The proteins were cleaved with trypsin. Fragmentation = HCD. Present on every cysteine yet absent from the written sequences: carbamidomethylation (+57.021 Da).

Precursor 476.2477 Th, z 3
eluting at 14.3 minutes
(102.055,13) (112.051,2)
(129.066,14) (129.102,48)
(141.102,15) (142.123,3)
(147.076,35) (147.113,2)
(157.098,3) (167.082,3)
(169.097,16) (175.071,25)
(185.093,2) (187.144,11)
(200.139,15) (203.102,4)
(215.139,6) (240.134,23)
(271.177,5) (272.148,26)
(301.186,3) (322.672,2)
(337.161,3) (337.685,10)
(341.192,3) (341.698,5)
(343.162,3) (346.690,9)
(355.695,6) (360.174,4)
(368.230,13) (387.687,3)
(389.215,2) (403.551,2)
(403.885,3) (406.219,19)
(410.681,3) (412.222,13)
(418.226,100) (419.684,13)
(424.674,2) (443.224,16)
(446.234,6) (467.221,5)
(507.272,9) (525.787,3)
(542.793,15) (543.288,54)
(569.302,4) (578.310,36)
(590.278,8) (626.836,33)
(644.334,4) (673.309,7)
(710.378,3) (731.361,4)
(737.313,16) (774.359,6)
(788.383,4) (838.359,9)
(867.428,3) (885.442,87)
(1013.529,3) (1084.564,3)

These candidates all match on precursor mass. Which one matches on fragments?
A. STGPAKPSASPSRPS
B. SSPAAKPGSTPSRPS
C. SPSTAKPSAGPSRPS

Result: B, SSPAAKPGSTPSRPS. b and y ions matched: 12 for A, 18 for B and 6 for C.

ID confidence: near certain
Explained peaks: [(203.102, "y2"), (446.234, "y4"), (543.288, "y5"), (272.148, "y5(2+)"), (644.334, "y6"), (322.672, "y6(2+)"), (731.361, "y7"), (788.383, "y8"), (885.442, "y9"), (443.224, "y9(2+)"), (1013.529, "y10"), (507.272, "y10(2+)"), (1084.564, "y11"), (542.793, "y11(2+)"), (578.310, "y12(2+)"), (626.836, "y13(2+)"), (418.226, "y13(3+)"), (175.071, "b2"), (343.162, "b4"), (185.093, "y2-H2O"), (341.192, "y3-H2O"), (569.302, "y12-H2O(2+)"), (867.428, "b10-NH3"), (147.076, "a2"), (141.102, "internal-PA-CO"), (169.097, "internal-PA"), (200.139, "internal-AK"), (240.134, "internal-PAA"), (271.177, "internal-AAK"), (368.230, "internal-PAAK")]